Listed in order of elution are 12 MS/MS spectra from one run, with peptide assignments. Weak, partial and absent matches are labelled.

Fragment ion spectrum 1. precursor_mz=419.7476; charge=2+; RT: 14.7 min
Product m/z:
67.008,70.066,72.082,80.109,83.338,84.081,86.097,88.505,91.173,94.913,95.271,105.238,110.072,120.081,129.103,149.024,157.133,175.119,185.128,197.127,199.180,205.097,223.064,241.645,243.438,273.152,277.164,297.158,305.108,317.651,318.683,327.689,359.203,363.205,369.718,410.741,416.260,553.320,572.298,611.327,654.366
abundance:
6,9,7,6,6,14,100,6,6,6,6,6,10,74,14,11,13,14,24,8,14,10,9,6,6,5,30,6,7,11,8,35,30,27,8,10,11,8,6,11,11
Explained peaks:
175.119  y1
416.260  y3
553.320  y4
277.164  y4^2
654.366  y5
327.689  y5^2
363.205  y6^2
185.128  b2
318.683  y5-18^2
157.133  a2
410.741  precursor-18^2
86.097  Imm-L/I
110.072  Imm-H
Peptide: IATHLQR 80%; none of these 20%
Measured neutral mass: 837.481 Da

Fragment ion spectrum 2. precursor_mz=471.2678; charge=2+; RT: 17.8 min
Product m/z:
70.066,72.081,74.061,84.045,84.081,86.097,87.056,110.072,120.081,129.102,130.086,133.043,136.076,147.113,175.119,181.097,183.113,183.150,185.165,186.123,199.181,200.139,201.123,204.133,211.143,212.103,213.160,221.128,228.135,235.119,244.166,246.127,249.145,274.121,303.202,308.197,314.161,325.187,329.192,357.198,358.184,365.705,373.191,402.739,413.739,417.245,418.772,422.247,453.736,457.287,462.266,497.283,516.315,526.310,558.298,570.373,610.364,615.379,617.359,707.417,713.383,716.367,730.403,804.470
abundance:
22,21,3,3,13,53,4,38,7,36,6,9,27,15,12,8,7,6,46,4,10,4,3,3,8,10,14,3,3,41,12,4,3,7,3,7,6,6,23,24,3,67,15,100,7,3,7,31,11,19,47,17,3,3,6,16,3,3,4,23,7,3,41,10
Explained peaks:
175.119  y1
497.283  y5
249.145  y5^2
610.364  y6
707.417  y7
804.470  y8
402.739  y8^2
235.119  b2
314.161  b3-18
462.266  precursor-18^2
308.197  int(PPI)
70.066  Imm-P
86.097  Imm-L/I
110.072  Imm-H
Peptide: HPPIPGAPR 55%; none of these 45%
Measured neutral mass: 940.521 Da

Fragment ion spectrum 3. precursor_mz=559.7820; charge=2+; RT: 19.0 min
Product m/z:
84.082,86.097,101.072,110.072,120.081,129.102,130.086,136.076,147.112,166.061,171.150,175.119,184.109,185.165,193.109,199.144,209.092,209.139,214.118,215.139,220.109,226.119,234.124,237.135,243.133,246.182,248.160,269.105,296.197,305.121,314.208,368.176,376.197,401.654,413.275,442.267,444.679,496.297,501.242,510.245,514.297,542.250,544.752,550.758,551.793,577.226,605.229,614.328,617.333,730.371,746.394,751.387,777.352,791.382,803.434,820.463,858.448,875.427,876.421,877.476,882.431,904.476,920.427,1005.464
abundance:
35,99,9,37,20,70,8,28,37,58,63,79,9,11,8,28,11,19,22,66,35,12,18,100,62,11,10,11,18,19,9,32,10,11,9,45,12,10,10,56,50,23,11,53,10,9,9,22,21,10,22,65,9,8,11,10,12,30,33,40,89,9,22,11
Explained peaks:
175.119  y1
501.242  y3
614.328  y4
751.387  y5
376.197  y5^2
882.431  y6
510.245  y7^2
237.135  b2
368.176  b3
209.139  a2
86.097  Imm-L/I
110.072  Imm-H
136.076  Imm-Y
Peptide: VHMHIYYR 95%
Elemental formula: C52H75N15O11S
Intensity explained: 36%
Organism: Psylliodes chrysocephalus
Measured neutral mass: 1117.549 Da
Order not fixed by the main ion series: none

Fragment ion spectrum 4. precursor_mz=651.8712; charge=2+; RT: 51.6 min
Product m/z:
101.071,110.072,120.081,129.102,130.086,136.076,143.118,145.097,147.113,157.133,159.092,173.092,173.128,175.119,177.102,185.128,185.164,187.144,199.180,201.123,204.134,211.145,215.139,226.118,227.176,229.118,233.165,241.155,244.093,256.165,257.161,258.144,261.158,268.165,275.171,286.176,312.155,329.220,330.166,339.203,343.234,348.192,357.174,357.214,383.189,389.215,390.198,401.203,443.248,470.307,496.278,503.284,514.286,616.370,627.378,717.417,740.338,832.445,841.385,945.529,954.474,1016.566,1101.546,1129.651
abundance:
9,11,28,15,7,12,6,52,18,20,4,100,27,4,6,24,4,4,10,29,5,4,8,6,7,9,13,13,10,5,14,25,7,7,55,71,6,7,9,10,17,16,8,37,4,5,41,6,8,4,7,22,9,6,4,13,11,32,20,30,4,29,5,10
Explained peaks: no assignments
Peptide: no peptide assigned
Measured neutral mass: 1301.728 Da

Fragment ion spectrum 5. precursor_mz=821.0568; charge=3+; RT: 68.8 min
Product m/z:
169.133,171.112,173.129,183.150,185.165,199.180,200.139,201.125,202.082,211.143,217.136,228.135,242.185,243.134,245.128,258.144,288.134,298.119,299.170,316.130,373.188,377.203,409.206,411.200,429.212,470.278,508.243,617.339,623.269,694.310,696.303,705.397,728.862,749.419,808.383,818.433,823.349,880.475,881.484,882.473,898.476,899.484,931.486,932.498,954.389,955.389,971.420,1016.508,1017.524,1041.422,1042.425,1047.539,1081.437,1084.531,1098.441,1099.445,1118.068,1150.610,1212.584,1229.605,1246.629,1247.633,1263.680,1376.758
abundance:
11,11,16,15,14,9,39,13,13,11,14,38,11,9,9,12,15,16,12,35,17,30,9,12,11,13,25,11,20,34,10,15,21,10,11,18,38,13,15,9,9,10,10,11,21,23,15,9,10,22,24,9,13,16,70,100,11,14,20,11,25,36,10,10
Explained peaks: no assignments
Peptide: none found
Measured neutral mass: 2460.149 Da

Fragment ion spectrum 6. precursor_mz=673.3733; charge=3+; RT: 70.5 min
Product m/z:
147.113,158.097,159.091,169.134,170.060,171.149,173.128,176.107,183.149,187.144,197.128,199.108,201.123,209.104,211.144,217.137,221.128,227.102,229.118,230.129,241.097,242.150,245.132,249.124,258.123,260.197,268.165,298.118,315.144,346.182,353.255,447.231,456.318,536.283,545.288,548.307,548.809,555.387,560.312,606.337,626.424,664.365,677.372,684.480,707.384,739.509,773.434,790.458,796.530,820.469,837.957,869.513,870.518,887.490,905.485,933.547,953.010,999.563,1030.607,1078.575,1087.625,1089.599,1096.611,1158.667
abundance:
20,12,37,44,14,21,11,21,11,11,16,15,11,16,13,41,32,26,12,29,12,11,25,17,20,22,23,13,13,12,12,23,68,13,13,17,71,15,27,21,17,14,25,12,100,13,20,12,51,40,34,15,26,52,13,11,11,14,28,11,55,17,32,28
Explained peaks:
147.113  y1
773.434  y14^2
837.957  y15^2
887.490  y16^2
953.010  y17^2
245.132  b2
201.123  y2-17
217.137  a2
Peptide: LMVEIFRPDGDLLLSTAK 60%; none of these 40%
Measured neutral mass: 2017.098 Da
Probably mixed in: WAGPLIFITGNR, charge 2, m/z 672.87; its peaks: b2 258.123, b3 315.144, y3 346.182, y4 447.231, y5 560.312, y6 707.384, y7 820.469, y8 933.547, b9 999.563, y9 1030.607, y10 1087.625, y11 1158.667

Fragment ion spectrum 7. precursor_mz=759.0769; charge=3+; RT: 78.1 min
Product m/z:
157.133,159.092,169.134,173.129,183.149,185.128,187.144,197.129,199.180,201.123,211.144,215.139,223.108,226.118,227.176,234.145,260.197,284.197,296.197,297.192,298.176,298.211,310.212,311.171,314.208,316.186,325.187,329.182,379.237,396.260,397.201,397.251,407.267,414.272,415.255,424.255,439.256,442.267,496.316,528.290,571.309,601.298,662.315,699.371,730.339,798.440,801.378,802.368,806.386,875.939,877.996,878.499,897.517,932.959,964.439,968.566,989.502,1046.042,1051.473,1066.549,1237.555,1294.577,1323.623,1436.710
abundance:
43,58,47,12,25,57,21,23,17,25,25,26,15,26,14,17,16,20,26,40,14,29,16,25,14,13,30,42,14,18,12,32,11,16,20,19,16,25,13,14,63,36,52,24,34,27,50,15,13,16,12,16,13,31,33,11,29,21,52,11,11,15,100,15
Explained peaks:
260.197  y2
407.267  y3
699.371  y5
798.440  y6
897.517  y7
875.939  y15^2
932.959  y16^2
989.502  y17^2
1046.042  y18^2
185.128  b2
298.211  b3
157.133  a2
Peptide: ALILNGYGDKDFAVVYEFLK 90%
Elemental formula: C109H163N23O30
Intensity explained: 19%
Organism: Psylliodes chrysocephalus
Measured neutral mass: 2274.209 Da
Order not fixed by the main ion series: A1-L2, G6-A13, Y16-E17, L19-K20

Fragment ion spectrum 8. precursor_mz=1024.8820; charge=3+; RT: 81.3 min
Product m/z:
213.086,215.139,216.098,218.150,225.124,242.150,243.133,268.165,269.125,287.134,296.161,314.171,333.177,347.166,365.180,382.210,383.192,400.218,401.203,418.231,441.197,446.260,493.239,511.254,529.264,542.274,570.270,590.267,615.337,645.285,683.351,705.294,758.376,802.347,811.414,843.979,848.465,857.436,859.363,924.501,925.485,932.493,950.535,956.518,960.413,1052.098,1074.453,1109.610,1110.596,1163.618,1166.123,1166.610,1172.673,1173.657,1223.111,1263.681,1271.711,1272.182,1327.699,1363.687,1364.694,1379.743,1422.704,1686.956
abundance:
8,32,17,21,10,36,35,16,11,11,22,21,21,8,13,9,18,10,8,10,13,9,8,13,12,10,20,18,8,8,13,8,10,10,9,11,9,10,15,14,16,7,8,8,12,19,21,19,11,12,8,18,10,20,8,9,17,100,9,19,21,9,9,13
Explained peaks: no assignments
Peptide: no peptide assigned
Measured neutral mass: 3071.624 Da

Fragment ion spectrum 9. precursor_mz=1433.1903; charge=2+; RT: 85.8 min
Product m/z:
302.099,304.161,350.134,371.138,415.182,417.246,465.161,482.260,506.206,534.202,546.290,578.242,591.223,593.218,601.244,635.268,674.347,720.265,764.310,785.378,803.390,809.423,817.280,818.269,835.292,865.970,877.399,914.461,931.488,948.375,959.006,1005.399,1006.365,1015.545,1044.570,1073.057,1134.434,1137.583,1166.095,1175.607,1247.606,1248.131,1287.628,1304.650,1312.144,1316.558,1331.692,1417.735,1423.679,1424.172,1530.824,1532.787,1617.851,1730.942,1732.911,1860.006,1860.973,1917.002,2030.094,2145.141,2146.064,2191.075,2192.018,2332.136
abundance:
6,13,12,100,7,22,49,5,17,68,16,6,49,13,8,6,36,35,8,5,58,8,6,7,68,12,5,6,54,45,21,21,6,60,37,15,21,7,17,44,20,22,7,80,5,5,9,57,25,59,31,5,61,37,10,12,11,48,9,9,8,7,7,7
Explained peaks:
304.161  y2
417.246  y3
546.290  y4
674.347  y5
803.390  y6
931.488  y7
1044.570  y8
1175.607  y9
1304.650  y10
1417.735  y11
2192.018  b19
785.378  y6-18
914.461  y7-17
1287.628  y10-17
371.138  b3-17
534.202  b4-17
591.223  b5-17
720.265  b6-17
835.292  b7-17
948.375  b8-17
1005.399  b9-17
1134.434  b10-17
1424.172  precursor-18^2
302.099  int(GED)
350.134  int(YGE)
415.182  int(GEDL)
465.161  int(YGED)
Peptide: QMQYGEDLGELSPIEMLKEQELER 90%
Elemental formula: C122H197N31O44S2
Intensity explained: 63%
Organism: Psylliodes chrysocephalus
Measured neutral mass: 2864.366 Da
Order not fixed by the main ion series: Q1-P13, E23-R24

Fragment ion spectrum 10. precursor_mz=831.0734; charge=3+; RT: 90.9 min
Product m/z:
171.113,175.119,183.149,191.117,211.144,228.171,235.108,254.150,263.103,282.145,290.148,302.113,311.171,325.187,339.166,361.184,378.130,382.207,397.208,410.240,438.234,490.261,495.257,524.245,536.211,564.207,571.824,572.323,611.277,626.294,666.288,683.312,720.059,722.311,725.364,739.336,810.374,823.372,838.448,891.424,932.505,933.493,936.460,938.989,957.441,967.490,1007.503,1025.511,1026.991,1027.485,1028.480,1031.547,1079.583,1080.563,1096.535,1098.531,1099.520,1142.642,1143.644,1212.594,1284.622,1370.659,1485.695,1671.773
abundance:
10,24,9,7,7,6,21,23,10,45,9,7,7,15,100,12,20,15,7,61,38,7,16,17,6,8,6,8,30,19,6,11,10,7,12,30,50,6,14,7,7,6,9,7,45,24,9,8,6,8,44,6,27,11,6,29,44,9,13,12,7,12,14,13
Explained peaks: no assignments
Peptide: unidentified
Measured neutral mass: 2490.198 Da

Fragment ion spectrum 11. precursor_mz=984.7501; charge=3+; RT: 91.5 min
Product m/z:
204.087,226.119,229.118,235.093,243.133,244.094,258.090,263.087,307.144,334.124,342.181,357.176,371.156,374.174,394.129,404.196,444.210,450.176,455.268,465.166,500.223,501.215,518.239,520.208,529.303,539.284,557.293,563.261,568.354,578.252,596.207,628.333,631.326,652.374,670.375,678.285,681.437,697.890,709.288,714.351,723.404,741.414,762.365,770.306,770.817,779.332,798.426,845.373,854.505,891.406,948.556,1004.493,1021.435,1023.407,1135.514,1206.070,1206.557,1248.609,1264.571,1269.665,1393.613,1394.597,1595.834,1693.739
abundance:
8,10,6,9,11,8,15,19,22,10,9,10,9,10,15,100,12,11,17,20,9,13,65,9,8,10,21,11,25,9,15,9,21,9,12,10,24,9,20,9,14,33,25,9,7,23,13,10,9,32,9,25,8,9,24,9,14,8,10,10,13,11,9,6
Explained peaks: no assignments
Peptide: unidentified
Measured neutral mass: 2951.228 Da

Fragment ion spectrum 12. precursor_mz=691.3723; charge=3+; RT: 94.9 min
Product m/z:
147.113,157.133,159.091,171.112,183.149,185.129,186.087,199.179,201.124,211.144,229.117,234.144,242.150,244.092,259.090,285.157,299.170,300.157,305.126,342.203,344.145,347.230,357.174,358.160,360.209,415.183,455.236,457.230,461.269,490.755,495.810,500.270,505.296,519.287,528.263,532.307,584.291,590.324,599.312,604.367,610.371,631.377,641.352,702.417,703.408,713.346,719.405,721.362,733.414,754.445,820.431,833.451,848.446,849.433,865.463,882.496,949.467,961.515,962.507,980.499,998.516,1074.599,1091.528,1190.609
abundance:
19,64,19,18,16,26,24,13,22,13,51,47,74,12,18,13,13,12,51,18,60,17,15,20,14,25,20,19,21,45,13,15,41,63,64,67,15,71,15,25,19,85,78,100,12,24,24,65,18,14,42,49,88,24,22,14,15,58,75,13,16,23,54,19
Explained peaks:
147.113  y1
234.144  y2
347.230  y3
461.269  y4
532.307  y5
631.377  y6
702.417  y7
833.451  y8
962.507  y9
1091.528  y10
1190.609  y11
185.129  b2
300.157  b3
415.183  b4
528.263  b5
641.352  b6
754.445  b7
882.496  b8
865.463  b8-17
157.133  a2
500.270  a5
171.112  int(AV)
186.087  int(AN)
201.124  int(LS)
229.117  int(LD)
242.150  int(LQ)
285.157  int(VAN)
299.170  int(ANL)
342.203  int(DLI)
344.145  int(LDD)
358.160  int(VEE)
457.230  int(LDDL)
Peptide: ALDDLILQVEEMAVANLSK 99%
Elemental formula: C90H154N22O31S
Intensity explained: 57%
Organism: Psylliodes chrysocephalus
Measured neutral mass: 2071.095 Da
Order not fixed by the main ion series: A1-L2

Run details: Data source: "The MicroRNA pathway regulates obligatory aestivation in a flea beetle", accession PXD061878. The sample was taken from Psylliodes chrysocephalus. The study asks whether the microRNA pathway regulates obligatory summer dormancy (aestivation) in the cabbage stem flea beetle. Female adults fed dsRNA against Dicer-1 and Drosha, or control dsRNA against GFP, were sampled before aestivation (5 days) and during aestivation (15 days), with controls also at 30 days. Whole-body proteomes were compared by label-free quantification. Sample conditions: material: whole body, adult females (pool of 4). Digestion: trypsin. The peptide ions were fragmented by HCD; the mass spectrometer was Q Exactive.